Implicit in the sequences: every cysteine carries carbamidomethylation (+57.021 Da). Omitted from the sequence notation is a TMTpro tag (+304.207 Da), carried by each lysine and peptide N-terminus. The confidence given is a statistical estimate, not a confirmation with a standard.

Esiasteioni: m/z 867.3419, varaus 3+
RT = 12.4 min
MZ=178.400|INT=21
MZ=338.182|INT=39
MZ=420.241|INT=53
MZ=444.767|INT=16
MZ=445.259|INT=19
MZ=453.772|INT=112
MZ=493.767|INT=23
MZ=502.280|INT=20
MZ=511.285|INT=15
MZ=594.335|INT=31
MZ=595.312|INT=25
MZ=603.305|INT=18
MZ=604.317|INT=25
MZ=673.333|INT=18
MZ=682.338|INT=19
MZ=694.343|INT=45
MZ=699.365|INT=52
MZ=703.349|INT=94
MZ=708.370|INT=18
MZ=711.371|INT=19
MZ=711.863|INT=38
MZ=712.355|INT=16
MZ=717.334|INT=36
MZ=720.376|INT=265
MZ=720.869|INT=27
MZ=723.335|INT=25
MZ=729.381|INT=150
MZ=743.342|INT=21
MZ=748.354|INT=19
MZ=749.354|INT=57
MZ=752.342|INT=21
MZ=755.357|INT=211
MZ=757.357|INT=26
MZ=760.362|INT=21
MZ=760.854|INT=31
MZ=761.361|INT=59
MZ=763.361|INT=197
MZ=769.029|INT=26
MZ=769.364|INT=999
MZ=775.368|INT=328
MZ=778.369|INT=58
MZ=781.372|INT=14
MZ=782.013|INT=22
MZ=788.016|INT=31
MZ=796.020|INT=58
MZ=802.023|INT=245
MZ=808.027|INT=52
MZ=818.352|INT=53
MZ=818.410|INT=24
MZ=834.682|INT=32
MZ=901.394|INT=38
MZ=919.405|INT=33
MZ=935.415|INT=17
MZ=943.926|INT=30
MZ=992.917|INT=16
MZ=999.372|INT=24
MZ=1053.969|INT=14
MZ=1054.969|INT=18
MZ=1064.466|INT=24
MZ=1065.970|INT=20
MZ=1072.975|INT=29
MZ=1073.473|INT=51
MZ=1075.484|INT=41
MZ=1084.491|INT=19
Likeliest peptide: DNS(ph)NS(ph)DS(ph)EGEDRRPAGPPR (strong, 85%); anything else (very weak, 15%)
Elemental formula: C87[13C]7H154N31[15N]2O47P3; Precursor error: -0.9 ppm; Explained intensity: 12%; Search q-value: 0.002; Protein: NFATC2-interacting protein (NFATC2IP, Q8NCF5); Residues: 86-104; Protein's organism: Homo sapiens; Order taken from the database: N2-D6, S7-E8, G9-E10, P14-R19
Peaks accounted for: y6 = 594.335; y8(2+) = 453.772; y9(2+) = 511.285; y11(2+) = 604.317; y13(2+) = 752.342; b1 = 420.241; y8-17(2+) = 445.259; y9-18(2+) = 502.280; y11-18(2+) = 595.312; y13-98(2+) = 703.349; b3-98 = 603.305; b6-98 = 999.372; parent-98(3+) = 834.682

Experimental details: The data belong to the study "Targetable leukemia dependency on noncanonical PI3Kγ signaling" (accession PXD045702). The sample under study is from Homo sapiens. Urea lysis, reduction/alkylation, LysC/trypsin digestion, TMTpro-18plex labelling, Fe-NTA phosphopeptide enrichment (mini-phos), StageTip desalting; nanoLC on Accucore C18 column, Orbitrap Fusion Lumos with FAIMSpro, high-resolution MS2. The sample: extract: phosphopeptide enrichment (Fe-NTA). Digested with trypsin. Instrument used: Orbitrap Fusion Lumos. Fragmentation used: HCD.